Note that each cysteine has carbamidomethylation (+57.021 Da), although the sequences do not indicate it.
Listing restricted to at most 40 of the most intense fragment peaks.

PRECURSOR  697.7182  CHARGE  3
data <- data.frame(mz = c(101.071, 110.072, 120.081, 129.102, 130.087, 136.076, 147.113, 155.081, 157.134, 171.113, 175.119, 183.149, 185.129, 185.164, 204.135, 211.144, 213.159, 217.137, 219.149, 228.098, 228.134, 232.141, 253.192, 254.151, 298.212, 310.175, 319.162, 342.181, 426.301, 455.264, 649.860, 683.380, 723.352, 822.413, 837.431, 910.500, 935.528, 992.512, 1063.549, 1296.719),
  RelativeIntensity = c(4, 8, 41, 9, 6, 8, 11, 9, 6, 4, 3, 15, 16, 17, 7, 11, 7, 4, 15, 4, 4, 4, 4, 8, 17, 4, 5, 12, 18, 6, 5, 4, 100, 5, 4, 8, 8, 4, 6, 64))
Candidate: FVPIMLLDVAGLVPGAHEGR (prob. 0.90)
Molecular formula: C96H155N25O25S
Monoisotopic mass: 2090.1347 Da
Precursor error: -0.9 ppm
Cleavages seen: 6 of 19
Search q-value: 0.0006
From protein: OBG-type G domain-containing protein (DASC09_017620, A0AAV5QI16)
Protein positions: 76-95
Measured neutral mass: 2090.133 Da
Peak identities: H immonium (110.072), F immonium (120.081), y1 (175.119), a2 (219.149), int VAG (228.134), y2 (232.141), int PIM (342.181), int PIML (455.264), b6-18 (683.380), y7 (723.352), y8 (822.413), y10 (992.512), y11 (1063.549)

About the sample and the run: Enzyme: trypsin. The mass spectrometer was Q Exactive. Fragment peaks have been charge-reduced to 1+ wherever their charge could be determined.